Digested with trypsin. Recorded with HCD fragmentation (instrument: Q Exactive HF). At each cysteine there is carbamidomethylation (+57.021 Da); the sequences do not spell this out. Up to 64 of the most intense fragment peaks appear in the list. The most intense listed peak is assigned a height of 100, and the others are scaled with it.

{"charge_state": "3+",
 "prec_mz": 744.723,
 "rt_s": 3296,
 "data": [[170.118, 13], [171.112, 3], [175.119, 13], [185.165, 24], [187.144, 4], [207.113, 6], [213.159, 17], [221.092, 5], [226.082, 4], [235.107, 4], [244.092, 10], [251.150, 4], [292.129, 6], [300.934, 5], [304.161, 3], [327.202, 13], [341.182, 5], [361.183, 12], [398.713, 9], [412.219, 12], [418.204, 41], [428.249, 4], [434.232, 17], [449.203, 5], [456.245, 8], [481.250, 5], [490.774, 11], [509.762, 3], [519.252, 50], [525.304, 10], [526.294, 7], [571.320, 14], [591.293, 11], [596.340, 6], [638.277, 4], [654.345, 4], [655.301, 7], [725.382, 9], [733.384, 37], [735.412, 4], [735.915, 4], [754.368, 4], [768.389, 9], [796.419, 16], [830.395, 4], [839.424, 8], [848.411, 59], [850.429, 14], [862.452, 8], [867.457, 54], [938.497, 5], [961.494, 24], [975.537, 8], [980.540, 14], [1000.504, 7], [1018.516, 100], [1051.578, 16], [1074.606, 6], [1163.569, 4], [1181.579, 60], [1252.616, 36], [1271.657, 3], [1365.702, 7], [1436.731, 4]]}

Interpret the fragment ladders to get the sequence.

At charge 3+, a precursor m/z of 744.723 gives a neutral mass of 2231.147 Da.

y series, read from the C-terminus, beginning at water plus a proton (19.018):
y1 175.119: +156.101 = R
y2 304.161: +129.042 = E
y3 361.183: +57.022 = G
y4 418.204: +57.021 = G
y5 519.252: +101.048 = T
y ion 733.384: +214.132 = possibly L/I + T (order not shown)
y ion 848.411: +115.027 = D
y ion 961.494: +113.083 = L/I
y ion 1018.516: +57.022 = G
y ion 1181.579: +163.063 = Y
y ion 1252.616: +71.037 = A
y ion 1365.702: +113.086 = L/I
y ion 1436.731: +71.029 = A
Gap from the last y ion to MH+: 795.42 = a stretch of undetermined residues

b series, reading in from the N-terminus, initial value a proton (1.007):
b2 213.159: +212.152 = possibly L/I + V (order not shown)
b3 327.202: +114.043 = N
b4 456.245: +129.043 = E
b6 654.345: +198.100 = possibly P + T (order not shown)
b7 725.382: +71.037 = A
b8 796.419: +71.037 = A
b9 867.457: +71.038 = A
b10 980.540: +113.083 = L/I
b11 1051.578: +71.038 = A
b13 1271.657: +220.079 = possibly G + Y (order not shown)

Result: <212.152>NE<198.100>AAALAYGLD<214.132>TGGER, incomplete where a mass is shown. I and L are not distinguished.

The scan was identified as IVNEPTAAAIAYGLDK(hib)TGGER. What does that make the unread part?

The gap of 212.152 is IV, calculated 212.152.
The gap of 198.100 is PT, calculated 198.100.
The gap of 214.132 is K(hib), calculated 214.132.
Its calculated mass is 2231.143 Da, and the precursor gives 2231.147.

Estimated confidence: 0.90
Identified fragments:
171.112,internal-GL
175.119,y1
185.165,a2
207.113,internal-AY-CO
213.159,b2
221.092,internal-YG
226.082,internal-NE-H2O
235.107,internal-AY
244.092,internal-NE
292.129,internal-AYG
304.161,y2
327.202,b3
341.182,internal-PTAA
361.183,y3
412.219,internal-PTAAA
418.204,y4
428.249,a4
449.203,internal-YGLD
456.245,b4
481.250,y8 2+
509.762,y9 2+
519.252,y5
525.304,internal-PTAAAI
591.293,y10 2+
654.345,b6
725.382,b7
733.384,y6
796.419,b8
830.395,y7-H2O
848.411,y7
850.429,b9-NH3
867.457,b9
961.494,y8
980.540,b10
1000.504,y9-H2O
1018.516,y9
1051.578,b11
1163.569,y10-H2O
1181.579,y10
1252.616,y11
1271.657,b13
1365.702,y12
1436.731,y13